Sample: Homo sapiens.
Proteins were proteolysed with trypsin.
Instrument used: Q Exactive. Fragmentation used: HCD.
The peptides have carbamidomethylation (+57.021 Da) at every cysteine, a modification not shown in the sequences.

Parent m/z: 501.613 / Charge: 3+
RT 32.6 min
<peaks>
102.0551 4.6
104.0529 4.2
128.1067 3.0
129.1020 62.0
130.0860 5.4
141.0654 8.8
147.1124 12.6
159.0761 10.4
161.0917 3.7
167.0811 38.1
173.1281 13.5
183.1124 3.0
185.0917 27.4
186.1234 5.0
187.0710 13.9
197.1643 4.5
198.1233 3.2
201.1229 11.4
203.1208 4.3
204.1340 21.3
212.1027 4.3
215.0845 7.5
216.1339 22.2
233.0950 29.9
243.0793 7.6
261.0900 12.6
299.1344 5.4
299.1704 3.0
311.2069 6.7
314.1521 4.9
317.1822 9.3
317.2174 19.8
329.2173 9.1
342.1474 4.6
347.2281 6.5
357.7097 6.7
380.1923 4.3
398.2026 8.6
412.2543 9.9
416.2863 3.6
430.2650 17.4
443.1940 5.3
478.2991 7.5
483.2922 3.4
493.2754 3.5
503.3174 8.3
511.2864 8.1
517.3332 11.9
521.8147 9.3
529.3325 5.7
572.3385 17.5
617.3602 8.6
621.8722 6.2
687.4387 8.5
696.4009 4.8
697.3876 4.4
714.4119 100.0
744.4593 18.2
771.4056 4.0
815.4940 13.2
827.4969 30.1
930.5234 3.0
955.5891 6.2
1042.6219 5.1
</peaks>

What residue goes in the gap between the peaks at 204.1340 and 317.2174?
The residue mass of leucine or isoleucine (L/I) is 113.0841, which matches the gap of 113.0834.

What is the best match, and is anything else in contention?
{"EMVTSKLPNSVLGK": 0.99}

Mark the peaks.
ion	m/z
a1	102.06
immonium M	104.05
y1-H2O	129.10
y1-NH3	130.09
y1	147.11
int(VT-CO)	173.13
int(VT-H2O)	183.11
y2-H2O	186.12
int(SK-H2O)	198.12
int(VT)	201.12
y2	204.13
int(PN)	212.10
int(SK)	216.13
a2	233.10
b2-H2O	243.08
b2	261.09
int(PNS)	299.13
int(TSK-H2O)	299.17
int(SKL-H2O)	311.21
int(TSK)	317.18
y3	317.22
int(SKL)	329.22
b3-H2O	342.15
y7(2+)	357.71
int(PNSV)	398.20
y4	416.29
int(TSKL)	430.27
b4-H2O	443.19
y9(2+)	478.30
y5	503.32
int(PNSVL)	511.29
y10(2+)	521.81
y11(2+)	572.34
y6	617.36
y12(2+)	621.87
y7-H2O	696.40
y7-NH3	697.39
y7	714.41
b7-H2O	771.41
y8	827.50
y9	955.59
y10	1042.62

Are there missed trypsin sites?
1 altogether: after K6.

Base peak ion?
m/z 714.4119 is labelled y7, which refers to the last 7 residues (PNSVLGK), charge 1+.